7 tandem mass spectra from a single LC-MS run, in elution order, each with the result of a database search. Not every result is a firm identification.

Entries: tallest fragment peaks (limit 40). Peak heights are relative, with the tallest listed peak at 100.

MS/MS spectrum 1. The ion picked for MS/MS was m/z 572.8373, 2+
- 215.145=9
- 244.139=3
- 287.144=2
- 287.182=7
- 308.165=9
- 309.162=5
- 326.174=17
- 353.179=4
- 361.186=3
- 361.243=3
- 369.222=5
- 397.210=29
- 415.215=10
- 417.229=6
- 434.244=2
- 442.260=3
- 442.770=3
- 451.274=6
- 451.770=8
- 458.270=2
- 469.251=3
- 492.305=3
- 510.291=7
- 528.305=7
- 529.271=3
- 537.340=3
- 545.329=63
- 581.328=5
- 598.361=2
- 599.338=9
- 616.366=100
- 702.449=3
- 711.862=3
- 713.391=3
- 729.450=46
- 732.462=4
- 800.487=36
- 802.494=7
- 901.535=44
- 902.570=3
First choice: LETALELKAR via the M+1 peak [70%]; or other [30%]
Interpreted peaks:
616.366 y5
729.450 y6 +L
800.487 y7 +A
901.535 y8 +T
451.274 y8^2
415.215 b4
528.305 b5 +L
598.361 y5-18
599.338 y5-17
442.260 y8-18^2
326.174 b3-18
397.210 b4-18
510.291 b5-18

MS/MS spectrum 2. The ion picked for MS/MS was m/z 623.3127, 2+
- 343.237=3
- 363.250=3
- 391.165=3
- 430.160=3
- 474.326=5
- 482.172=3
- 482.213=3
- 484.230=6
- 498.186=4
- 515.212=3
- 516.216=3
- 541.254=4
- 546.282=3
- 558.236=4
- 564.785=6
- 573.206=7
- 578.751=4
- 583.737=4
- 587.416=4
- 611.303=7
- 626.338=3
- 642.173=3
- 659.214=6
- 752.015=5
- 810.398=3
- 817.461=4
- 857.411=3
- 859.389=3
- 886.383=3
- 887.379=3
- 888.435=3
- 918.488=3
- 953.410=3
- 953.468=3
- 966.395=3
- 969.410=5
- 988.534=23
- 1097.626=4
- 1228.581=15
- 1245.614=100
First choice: (+26.02)-C(+57.02)AGNDDIITIK [40%]; or other [60%]
Interpreted peaks:
474.326 y4
587.416 y5 +I
817.461 y7 +DD
988.534 y9 +GN
659.214 b6
343.237 y3-18
642.173 b6-17
969.410 b9-17
1245.614 p

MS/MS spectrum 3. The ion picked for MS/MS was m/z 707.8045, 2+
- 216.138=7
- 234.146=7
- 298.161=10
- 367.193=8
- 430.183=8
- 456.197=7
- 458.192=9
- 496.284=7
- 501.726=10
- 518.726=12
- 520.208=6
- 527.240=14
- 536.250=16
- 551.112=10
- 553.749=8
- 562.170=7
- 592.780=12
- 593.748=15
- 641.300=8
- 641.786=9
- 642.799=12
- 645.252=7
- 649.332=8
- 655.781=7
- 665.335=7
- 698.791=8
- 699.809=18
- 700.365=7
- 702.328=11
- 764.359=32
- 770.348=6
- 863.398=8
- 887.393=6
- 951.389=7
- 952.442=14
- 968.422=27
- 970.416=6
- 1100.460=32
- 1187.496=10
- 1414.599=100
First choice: N(+0.98)LSMGM(+15.99)N(+0.98)LGNMSK [80%]; or N(+0.98)LSM(+15.99)GMN(+0.98)LGNMSK [15%]
The site of the modification is ambiguous.
Interpreted peaks for the first candidate:
234.146 y2 +SK
536.250 y5 +GNM
649.332 y6 +L
764.359 y7 +N(+0.98)
456.197 y8^2 +M(+15.99)
968.422 y9 +G
593.748 y11^2 +SM
951.389 y9-17
698.791 p-18^2
1414.599 p

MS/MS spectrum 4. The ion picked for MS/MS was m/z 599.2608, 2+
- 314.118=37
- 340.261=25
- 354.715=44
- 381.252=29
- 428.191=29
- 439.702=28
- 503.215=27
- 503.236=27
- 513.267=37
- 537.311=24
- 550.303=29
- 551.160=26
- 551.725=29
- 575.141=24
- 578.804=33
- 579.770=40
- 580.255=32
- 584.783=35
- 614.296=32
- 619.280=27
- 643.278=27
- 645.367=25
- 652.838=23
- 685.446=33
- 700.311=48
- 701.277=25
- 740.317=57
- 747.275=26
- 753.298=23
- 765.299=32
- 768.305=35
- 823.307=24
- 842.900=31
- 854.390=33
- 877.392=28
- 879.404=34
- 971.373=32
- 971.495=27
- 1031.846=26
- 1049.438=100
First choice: NLSMGM(+15.99)NLGNM [25%]; or NLSM(+15.99)GMNLGNM [20%]; or other [55%]
The site of the modification is ambiguous.
Interpreted peaks for the first candidate:
503.236 b5
877.392 b8 +M(+15.99)NL
428.191 b4-18
700.311 b7-64
747.275 b7-17

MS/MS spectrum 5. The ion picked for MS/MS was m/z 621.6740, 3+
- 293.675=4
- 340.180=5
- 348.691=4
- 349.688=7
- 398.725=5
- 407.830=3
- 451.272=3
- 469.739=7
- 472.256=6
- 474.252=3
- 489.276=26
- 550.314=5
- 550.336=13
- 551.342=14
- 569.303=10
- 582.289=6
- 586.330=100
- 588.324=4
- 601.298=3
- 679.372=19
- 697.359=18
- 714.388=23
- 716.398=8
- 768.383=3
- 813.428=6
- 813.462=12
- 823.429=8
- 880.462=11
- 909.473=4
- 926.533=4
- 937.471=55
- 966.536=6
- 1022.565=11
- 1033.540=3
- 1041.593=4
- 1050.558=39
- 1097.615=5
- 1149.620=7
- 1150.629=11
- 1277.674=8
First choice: not identified

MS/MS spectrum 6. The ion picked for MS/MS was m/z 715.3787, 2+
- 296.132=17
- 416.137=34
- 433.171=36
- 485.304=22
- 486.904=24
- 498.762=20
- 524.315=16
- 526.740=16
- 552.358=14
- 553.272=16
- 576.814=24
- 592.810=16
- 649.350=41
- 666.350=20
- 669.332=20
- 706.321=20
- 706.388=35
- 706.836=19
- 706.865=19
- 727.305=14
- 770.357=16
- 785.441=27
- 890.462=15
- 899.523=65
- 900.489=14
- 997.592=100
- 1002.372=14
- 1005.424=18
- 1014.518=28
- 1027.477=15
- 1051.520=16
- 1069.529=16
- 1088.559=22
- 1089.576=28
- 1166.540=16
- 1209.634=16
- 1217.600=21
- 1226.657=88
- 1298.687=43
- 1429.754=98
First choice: VLESIKDLVNDAN [99%]
Interpreted peaks:
433.171 y4
1088.559 y10
1217.600 y11 +E
785.441 b7
997.592 b9 +LV
1226.657 b11 +ND
649.350 b12^2 +A
416.137 y4-17
1209.634 b11-17
706.865 p-17^2
1429.754 p

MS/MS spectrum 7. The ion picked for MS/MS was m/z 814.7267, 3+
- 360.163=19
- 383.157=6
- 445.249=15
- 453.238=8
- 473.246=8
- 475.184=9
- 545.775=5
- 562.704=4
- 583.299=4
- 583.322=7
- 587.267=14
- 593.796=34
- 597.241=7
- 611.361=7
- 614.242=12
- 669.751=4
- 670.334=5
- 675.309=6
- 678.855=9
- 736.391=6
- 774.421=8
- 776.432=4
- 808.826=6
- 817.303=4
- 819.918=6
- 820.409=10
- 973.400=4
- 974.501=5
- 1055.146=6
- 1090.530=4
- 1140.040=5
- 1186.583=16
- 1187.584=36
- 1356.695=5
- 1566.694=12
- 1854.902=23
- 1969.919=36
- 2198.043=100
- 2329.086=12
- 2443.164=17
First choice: LM(+15.99)DIDSEH(+15.99)LGIPDAEYHSIVR [35%]; or other [65%]
Interpreted peaks:
611.361 y5
774.421 y6 +Y
974.501 y8 +AE
1186.583 y10 +PD
593.796 y10^2
1356.695 y12 +GI
678.855 y12^2
2329.086 y20
973.400 b8
670.334 y12-17^2

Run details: Species of origin: Arabidopsis thaliana. The study tests whether a human PCNA nanobody-based chromobody can track the two Arabidopsis PCNA isoforms, and whether AtPCNA1 and AtPCNA2 form a complex. Flower buds from plants expressing PCNA1-TagRFP and from wild-type Col-0 controls were cross-linked and immunoprecipitated with RFP-Trap beads, and the co-purified proteins were identified by mass spectrometry. Sample details: material: flower buds; genotype: pPCNA1-PCNA1-TagRFP expressing; treatment: pull-down with RFP-Trap; extract: formaldehyde cross-linked RFP-Trap immunoprecipitate. Enzyme: trypsin. Spectra were acquired on timsTOF Pro 2.